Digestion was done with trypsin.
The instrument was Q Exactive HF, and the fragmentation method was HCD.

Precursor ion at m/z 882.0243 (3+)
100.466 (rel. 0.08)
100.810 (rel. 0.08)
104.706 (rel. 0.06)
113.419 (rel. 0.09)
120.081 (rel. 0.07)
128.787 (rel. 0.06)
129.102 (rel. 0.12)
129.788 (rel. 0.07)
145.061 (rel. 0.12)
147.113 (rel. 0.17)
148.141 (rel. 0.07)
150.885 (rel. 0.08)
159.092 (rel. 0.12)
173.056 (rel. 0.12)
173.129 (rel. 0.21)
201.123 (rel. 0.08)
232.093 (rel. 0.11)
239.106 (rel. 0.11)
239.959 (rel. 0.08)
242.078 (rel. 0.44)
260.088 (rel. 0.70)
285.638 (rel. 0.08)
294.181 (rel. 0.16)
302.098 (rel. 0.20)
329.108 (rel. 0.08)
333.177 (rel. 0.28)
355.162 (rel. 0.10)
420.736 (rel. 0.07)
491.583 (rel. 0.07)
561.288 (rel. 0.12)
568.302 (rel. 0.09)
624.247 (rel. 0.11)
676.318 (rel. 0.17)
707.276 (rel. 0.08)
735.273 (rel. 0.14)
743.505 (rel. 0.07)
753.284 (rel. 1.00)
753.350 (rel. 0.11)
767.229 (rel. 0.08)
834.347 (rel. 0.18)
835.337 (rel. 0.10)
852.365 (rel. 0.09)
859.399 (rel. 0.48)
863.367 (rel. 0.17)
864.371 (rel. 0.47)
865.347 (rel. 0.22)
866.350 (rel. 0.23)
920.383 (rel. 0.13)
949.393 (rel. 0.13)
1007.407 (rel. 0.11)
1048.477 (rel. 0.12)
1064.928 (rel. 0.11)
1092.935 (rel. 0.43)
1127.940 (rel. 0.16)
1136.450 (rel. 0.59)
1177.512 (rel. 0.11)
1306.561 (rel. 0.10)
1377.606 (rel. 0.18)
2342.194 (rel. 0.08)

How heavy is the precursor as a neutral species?
2643.051 Da, the result of (m/z minus 1.00728) times 3.

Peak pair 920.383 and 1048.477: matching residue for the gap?
The interval measures 128.094 and matches lysine (K), residue mass 128.095.

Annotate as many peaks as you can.
147.113: y1 +K
333.177: y3 +GE
561.288: y5 +LD
676.318: y6 +D
920.383: y8 +ED
1048.477: y9 +K
1177.512: y10 +E
1306.561: y11 +E
1377.606: y12 +A
949.393: y16++
1092.935: y19++ +GDD
1136.450: y20++ +S
173.056: b2 +DG
260.088: b3 +S
129.102: y1-H2O
1127.940: y20-NH3++
242.078: b3-H2O
355.162: b4-H2O
145.061: a2
232.093: a3
173.129: int(SL-CO)
201.123: int(SL)
302.098: int(DGE)
120.081: imm. F

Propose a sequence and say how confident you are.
{"DGSLSGDDDEFEAEEKEDDLDGEK": 0.99}

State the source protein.
At1g72640 (At1g72640, Q6NMC1, Arabidopsis thaliana), residues 80 to 103 (shared; other genes: 2).

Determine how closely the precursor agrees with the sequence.
Error in ppm: +1.6 (calculated m/z 882.0229).

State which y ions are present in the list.
y1, y3, y5, y6, y8, y9, y10, y11, y12, y16, y19 and y20.